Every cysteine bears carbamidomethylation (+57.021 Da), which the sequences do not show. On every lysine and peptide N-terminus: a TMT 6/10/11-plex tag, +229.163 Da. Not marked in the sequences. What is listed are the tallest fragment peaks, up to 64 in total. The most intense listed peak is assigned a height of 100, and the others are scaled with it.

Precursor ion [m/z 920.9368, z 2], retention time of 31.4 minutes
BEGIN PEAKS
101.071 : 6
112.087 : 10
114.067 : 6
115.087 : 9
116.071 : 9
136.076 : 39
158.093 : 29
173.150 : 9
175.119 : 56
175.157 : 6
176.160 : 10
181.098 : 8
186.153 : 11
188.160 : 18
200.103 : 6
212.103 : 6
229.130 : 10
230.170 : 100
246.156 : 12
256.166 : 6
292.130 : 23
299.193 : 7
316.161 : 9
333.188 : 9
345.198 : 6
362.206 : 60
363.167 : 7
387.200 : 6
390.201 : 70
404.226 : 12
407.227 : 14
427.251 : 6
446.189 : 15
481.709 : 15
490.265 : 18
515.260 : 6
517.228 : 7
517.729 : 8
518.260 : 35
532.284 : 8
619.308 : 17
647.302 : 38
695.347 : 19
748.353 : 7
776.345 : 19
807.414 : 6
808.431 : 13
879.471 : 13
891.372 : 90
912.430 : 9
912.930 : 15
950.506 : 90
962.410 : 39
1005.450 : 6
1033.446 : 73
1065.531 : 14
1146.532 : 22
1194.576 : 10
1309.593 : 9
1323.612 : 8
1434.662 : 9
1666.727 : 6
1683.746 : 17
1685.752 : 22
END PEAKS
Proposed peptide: CQEEDAAIYQASAR
Chance of being right: 0.99
Modifications: only the fixed ones
Formula: C73[13C]4H122N21[15N]O28S
Calculated monoisotopic mass: 1839.8624 Da
Precursor error: -1.8 ppm
Bonds covered: 13 of 13
Source protein: Alpha-protein kinase 3 (Alpk3, Q924C5)
Protein's organism: Mus musculus
Identified fragments:
BEGIN PEAKS
101.071 : 6 (imm(Q))
112.087 : 10 (imm(R-NH3))
114.067 : 6 (?)
115.087 : 9 (?)
116.071 : 9 (?)
136.076 : 39 (imm(Y))
158.093 : 29 (y1-NH3)
173.150 : 9 (?)
175.119 : 56 (y1)
175.157 : 6 (?)
176.160 : 10 (?)
181.098 : 8 (?)
186.153 : 11 (?)
188.160 : 18 (?)
200.103 : 6 (internal QA)
212.103 : 6 (?)
229.130 : 10 (y2-NH3)
230.170 : 100 (cleaved tag)
246.156 : 12 (y2)
256.166 : 6 (internal AAI)
292.130 : 23 (internal YQ)
299.193 : 7 (?)
316.161 : 9 (y3-NH3)
333.188 : 9 (y3)
345.198 : 6 (?)
362.206 : 60 (a1)
363.167 : 7 (internal YQA)
387.200 : 6 (y4-NH3)
390.201 : 70 (b1)
404.226 : 12 (y4)
407.227 : 14 (?)
427.251 : 6 (?)
446.189 : 15 (?)
481.709 : 15 (?)
490.265 : 18 (a2)
515.260 : 6 (y5-NH3)
517.228 : 7 (?)
517.729 : 8 (?)
518.260 : 35 (b2)
532.284 : 8 (y5)
619.308 : 17 (a3)
647.302 : 38 (b3)
695.347 : 19 (y6)
748.353 : 7 (a4)
776.345 : 19 (b4)
807.414 : 6 (?)
808.431 : 13 (y7)
879.471 : 13 (y8)
891.372 : 90 (b5)
912.430 : 9 (prec-NH3++)
912.930 : 15 (prec-NH3++ M+1)
950.506 : 90 (y9)
962.410 : 39 (b6)
1005.450 : 6 (a7)
1033.446 : 73 (b7)
1065.531 : 14 (y10)
1146.532 : 22 (b8)
1194.576 : 10 (y11)
1309.593 : 9 (b9)
1323.612 : 8 (y12)
1434.662 : 9 (y13-NH3)
1666.727 : 6 (?)
1683.746 : 17 (?)
1685.752 : 22 (?)
END PEAKS

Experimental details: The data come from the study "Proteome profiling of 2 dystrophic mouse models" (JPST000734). The sample was obtained from Mus musculus. Sample conditions: strain: C57BL/6 background; material: tibialis anterior muscle; health: mixed: healthy and Duchenne muscular dystrophy models; multiplexed genotypes: wild type, mdx, mdx52 (3 mice each); fraction: IEF fraction 24. Protein cleavage by trypsin. Spectra from Q Exactive, fragmentation method HCD.